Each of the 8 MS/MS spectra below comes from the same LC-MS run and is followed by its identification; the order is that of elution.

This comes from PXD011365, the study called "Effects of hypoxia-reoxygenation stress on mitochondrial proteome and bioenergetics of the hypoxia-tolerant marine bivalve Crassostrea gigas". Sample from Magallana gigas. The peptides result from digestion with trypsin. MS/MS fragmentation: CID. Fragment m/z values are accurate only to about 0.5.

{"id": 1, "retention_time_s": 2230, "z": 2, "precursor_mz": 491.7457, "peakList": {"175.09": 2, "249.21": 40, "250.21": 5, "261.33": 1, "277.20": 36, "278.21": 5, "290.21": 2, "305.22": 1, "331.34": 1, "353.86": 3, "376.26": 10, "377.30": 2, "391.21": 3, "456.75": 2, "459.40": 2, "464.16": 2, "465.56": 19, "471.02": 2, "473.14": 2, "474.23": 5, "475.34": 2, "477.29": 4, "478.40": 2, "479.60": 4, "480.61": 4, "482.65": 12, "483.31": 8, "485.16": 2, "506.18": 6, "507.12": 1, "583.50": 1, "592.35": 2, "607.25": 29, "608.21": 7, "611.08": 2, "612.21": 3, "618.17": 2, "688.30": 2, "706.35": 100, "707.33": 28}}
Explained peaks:
| m/z | ion |
|---|---|
| 175.09 | y1 +R |
| 290.21 | y2 +D |
| 391.21 | y3 +T |
| 506.18 | y4 +D |
| 607.25 | y5 +T |
| 706.35 | y6 +V |
| 353.86 | y6++ |
| 277.20 | b2 +YI |
| 376.26 | b3 +V |
| 477.29 | b4 +T |
| 592.35 | b5 +D |
| 249.21 | a2 |
| 482.65 | precursor-H2O++ |
| 377.30 | b3 13C |
| 507.12 | y4 13C |
| 608.21 | y5 13C |
| 707.33 | y6 13C |
Peptide: YIVTDTDR
Match confidence: almost certain, 99%
Mass error: +0.1 ppm
Intensity explained: 78%
Bond coverage: 6 of 7
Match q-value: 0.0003

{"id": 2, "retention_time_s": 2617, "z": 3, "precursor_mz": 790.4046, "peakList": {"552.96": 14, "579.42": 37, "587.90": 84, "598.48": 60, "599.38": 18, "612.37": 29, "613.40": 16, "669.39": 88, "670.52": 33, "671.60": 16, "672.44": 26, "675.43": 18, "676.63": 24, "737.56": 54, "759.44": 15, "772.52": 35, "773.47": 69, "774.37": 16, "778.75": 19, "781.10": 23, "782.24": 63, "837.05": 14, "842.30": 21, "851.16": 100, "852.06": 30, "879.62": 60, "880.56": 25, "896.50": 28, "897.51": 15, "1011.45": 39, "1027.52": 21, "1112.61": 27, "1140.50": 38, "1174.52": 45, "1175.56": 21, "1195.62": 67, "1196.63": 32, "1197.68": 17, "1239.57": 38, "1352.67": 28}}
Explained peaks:
| m/z | ion |
|---|---|
| 612.37 | y6 |
| 669.39 | y7 +G |
| 896.50 | y9 +NI |
| 1027.52 | y10 +M |
| 1195.62 | y12 +PA |
| 598.48 | y12++ |
| 1174.52 | b12 |
| 587.90 | b12++ |
| 737.56 | b15++ +PAM |
| 851.16 | b17++ +NI |
| 879.62 | b18++ +G |
| 759.44 | a8 |
| 670.52 | y7 13C |
| 897.51 | y9 13C |
| 1175.56 | b12 13C |
| 1196.63 | y12 13C |
Peptide: KRPSGSSSSDNAPAMNIGPPTAVK
Match confidence: highly likely, 90%
Mass error: +4.8 ppm
Intensity explained: 53%
Bond coverage: 5 of 23
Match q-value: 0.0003

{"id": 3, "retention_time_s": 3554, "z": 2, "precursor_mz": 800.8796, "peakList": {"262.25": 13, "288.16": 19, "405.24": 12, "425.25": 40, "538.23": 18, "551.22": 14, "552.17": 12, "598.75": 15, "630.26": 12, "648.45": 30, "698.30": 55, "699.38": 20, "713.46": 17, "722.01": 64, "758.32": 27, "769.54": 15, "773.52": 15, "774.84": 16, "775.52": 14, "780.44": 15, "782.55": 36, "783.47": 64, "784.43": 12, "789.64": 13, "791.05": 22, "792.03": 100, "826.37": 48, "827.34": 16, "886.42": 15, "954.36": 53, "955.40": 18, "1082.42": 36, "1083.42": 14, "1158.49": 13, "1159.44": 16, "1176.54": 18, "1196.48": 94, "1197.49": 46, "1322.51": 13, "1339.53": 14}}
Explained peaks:
| m/z | ion |
|---|---|
| 262.25 | y2 +DK |
| 425.25 | y3 +Y |
| 538.23 | y4 +L |
| 698.30 | y5 +C(cam) |
| 826.37 | y6 +Q |
| 954.36 | y7 +Q |
| 1082.42 | y8 +Q |
| 1196.48 | y9 +N |
| 598.75 | y9++ |
| 648.45 | y10++ +V |
| 722.01 | y11++ +F |
| 405.24 | b4 |
| 1176.54 | b10 |
| 1339.53 | b11 +Y |
| 288.16 | b3-H2O |
| 630.26 | b6-NH3 |
| 758.32 | b7-NH3 |
| 886.42 | b8-NH3 |
| 1158.49 | b10-H2O |
| 1159.44 | b10-NH3 |
| 1322.51 | b11-NH3 |
| 792.03 | precursor-H2O++ |
| 699.38 | y5 13C |
| 827.34 | y6 13C |
| 955.40 | y7 13C |
| 1083.42 | y8 13C |
| 1197.49 | y9 13C |
Peptide: GTFVNQQQC(cam)LYDK
Match confidence: highly likely, 90%
Mass error: +5.9 ppm
Intensity explained: 76%
Bond coverage: 10 of 12
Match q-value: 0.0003
From protein: Fibropellin-1 (CGI_10027449, K1QDS6)

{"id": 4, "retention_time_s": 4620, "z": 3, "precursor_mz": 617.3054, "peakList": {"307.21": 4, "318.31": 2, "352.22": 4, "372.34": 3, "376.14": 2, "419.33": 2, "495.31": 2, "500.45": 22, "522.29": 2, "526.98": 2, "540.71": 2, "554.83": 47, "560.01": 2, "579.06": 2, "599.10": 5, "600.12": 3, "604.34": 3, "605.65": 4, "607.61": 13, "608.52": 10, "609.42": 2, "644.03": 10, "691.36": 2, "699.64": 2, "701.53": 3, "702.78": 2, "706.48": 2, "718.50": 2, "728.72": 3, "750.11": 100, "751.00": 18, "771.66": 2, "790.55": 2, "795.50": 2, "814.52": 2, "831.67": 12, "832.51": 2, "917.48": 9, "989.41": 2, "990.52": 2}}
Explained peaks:
| m/z | ion |
|---|---|
| 560.01 | y9++ |
| 644.03 | y11++ +PA |
| 701.53 | y12++ +D |
| 750.11 | y13++ +P |
| 500.45 | y13+++ |
| 831.67 | y14++ +Y |
| 554.83 | y14+++ |
| 352.22 | b3 +GMY |
| 607.61 | b11++ |
Peptide: GMYPDPARPDIDLRPH
Match confidence: almost certain, 99%
Mass error: +0.1 ppm
Intensity explained: 68%
Bond coverage: 6 of 15
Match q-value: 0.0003

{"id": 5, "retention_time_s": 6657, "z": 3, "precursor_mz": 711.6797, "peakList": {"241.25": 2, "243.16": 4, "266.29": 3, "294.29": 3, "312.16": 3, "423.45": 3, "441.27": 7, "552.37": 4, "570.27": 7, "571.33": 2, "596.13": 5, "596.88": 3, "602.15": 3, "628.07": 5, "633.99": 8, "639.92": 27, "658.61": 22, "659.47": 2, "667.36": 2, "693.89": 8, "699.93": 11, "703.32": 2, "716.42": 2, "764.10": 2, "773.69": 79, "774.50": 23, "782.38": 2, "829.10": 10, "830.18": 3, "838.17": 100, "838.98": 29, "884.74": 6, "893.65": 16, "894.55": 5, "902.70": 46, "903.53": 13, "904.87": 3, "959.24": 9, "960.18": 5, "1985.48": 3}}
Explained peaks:
| m/z | ion |
|---|---|
| 423.45 | y7++ |
| 658.61 | y11++ |
| 773.69 | y13++ +DD |
| 838.17 | y14++ +E |
| 902.70 | y15++ +E |
| 602.15 | y15+++ |
| 959.24 | y16++ +L |
| 639.92 | y16+++ |
| 703.32 | b6 |
| 829.10 | y14-H2O++ |
| 893.65 | y15-H2O++ |
| 312.16 | b3-H2O |
| 441.27 | b4-H2O |
Peptide: ESLEEDDPELMSIIKQEK
Match confidence: highly likely, 90%
Mass error: -1.0 ppm
Intensity explained: 67%
Bond coverage: 7 of 17
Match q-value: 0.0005

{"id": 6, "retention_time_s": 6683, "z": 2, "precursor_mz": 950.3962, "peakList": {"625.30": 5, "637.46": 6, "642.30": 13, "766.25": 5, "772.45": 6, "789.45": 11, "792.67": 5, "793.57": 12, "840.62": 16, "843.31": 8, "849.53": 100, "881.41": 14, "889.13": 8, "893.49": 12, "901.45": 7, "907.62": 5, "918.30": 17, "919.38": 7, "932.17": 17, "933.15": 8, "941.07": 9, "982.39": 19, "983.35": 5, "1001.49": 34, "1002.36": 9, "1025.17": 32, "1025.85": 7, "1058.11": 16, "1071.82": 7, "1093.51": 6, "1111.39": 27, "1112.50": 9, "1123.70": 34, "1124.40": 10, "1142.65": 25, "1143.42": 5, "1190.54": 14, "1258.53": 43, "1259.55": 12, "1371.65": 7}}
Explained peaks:
| m/z | ion |
|---|---|
| 637.46 | y5 |
| 766.25 | y6 +E |
| 881.41 | y7 +D |
| 982.39 | y8 +T |
| 1111.39 | y9 +E |
| 1258.53 | y10 +F |
| 1371.65 | y11 +L |
| 849.53 | y14++ +PDN |
| 642.30 | b6 |
| 789.45 | b7 +F |
| 918.30 | b8 +E |
| 1093.51 | y9-H2O |
| 625.30 | b6-NH3 |
| 772.45 | b7-NH3 |
| 901.45 | b8-NH3 |
| 1001.49 | b9-H2O |
| 919.38 | b8 13C |
| 983.35 | y8 13C |
| 1002.36 | b9-H2O 13C |
| 1112.50 | y9 13C |
| 1259.55 | y10 13C |
Peptide: SDPDNLFETDEEGFER
Match confidence: almost certain, 99%
Mass error: -1.5 ppm
Intensity explained: 59%
Bond coverage: 8 of 15
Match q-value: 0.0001

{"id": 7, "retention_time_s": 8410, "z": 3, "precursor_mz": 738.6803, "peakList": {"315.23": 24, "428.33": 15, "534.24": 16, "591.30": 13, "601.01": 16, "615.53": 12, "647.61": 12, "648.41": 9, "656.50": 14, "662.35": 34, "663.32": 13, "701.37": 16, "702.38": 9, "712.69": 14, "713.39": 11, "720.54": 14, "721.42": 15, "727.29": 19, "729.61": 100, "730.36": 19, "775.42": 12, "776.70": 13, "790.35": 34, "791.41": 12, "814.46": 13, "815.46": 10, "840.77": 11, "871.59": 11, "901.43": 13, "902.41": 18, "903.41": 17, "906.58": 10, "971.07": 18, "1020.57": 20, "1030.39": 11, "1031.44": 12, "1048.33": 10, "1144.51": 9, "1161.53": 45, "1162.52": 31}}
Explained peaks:
| m/z | ion |
|---|---|
| 534.24 | y4 |
| 662.35 | y5 +Q |
| 790.35 | y6 +Q |
| 903.41 | y7 +L |
| 1031.44 | y8 +Q |
| 656.50 | b11++ |
| 712.69 | b12++ +L |
| 840.77 | b14++ +QQ |
| 906.58 | b15++ +M |
| 971.07 | b16++ +E |
| 1020.57 | b17++ +V |
| 776.70 | b13++ or y12++ |
| 791.41 | y6 13C |
Peptide: SKGGFWDEFEQLQQMEVR
Match confidence: almost certain, 99%
Mass error: -0.9 ppm
Intensity explained: 31%
Bond coverage: 8 of 17
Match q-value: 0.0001

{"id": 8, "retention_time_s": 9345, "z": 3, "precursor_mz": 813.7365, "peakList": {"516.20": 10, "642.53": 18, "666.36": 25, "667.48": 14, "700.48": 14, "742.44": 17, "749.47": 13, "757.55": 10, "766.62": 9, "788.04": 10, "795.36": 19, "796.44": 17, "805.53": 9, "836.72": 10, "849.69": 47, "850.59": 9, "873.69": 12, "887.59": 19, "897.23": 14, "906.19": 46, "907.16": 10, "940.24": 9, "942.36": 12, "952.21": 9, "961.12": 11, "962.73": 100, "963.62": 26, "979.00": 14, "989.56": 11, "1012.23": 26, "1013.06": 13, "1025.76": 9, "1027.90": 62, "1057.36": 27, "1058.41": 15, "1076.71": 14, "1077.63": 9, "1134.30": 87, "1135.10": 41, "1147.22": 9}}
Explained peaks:
| m/z | ion |
|---|---|
| 666.36 | y5 |
| 942.36 | y7 +EF |
| 1057.36 | y8 +D |
| 700.48 | y11++ +KDV |
| 849.69 | y14++ +ANL |
| 906.19 | y15++ +L |
| 962.73 | y16++ +L |
| 1012.23 | y17++ +V |
| 1076.71 | y18++ +E |
| 1134.30 | y19++ +D |
| 516.20 | b5 |
| 742.44 | b7 +LL |
| 642.53 | b12++ |
| 749.47 | b14++ +VD |
| 887.59 | b16++ +EF |
| 961.12 | b17++ +F |
| 1025.76 | b18++ +E |
| 1147.22 | b20++ +NE |
| 952.21 | b17-H2O++ |
| 795.36 | y6-H2O or b8-H2O |
| 667.48 | y5 13C |
| 1058.41 | y8 13C |
Peptide: TADEVLLANLKDVDEFFENEK
Match confidence: almost certain, 99%
Mass error: +1.0 ppm
Intensity explained: 66%
Bond coverage: 14 of 20
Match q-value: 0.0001
From protein: Sorting nexin (CGI_10006896, K1PEW1)